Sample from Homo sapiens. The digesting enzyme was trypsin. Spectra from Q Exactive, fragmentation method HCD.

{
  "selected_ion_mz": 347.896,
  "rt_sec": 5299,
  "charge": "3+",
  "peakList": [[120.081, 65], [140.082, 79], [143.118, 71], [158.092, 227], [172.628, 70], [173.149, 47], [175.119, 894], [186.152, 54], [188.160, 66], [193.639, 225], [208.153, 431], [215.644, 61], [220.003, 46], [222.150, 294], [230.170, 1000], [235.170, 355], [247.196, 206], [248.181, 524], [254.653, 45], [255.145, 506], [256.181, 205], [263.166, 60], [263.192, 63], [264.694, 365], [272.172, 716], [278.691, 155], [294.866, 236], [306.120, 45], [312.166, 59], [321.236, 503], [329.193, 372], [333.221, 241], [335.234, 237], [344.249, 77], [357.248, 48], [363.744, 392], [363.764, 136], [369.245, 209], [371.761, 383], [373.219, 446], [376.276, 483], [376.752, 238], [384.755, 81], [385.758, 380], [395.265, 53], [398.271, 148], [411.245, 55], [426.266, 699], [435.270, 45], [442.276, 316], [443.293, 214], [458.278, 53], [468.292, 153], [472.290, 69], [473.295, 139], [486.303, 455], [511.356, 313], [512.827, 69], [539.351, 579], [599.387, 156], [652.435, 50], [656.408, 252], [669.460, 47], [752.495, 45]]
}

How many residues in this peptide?
7 residues in total.

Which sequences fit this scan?
(tmt)-RGILTPR - high, 98%

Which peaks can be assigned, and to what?
158.09 y1-NH3, 175.12 y1, 193.64 b1++, 222.15 b2++, 230.17 whole tag, 255.15 y2-NH3, 272.17 y2, 278.69 b3++, 335.23 b4++, 373.22 y3, 376.75 b5-H2O++, 385.76 b5++, 426.27 b2-NH3, 443.29 b2, 468.29 y4-H2O, 486.30 y4, 539.35 b3-NH3, 599.39 y5, 652.44 b4-NH3, 656.41 y6, 669.46 b4, 752.50 b5-H2O

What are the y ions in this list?
y1, y2, y3, y4, y5 and y6.

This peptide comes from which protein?
Myosin-9 (MYH9, P35579), residues 387 to 393; it is shared, with other genes numbering 1.

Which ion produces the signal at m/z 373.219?
For m/z 373.219, the assignment is y3: the last 3 residues (TPR), charge 1+.

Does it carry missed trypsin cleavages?
The number of missed sites is 1: after R1.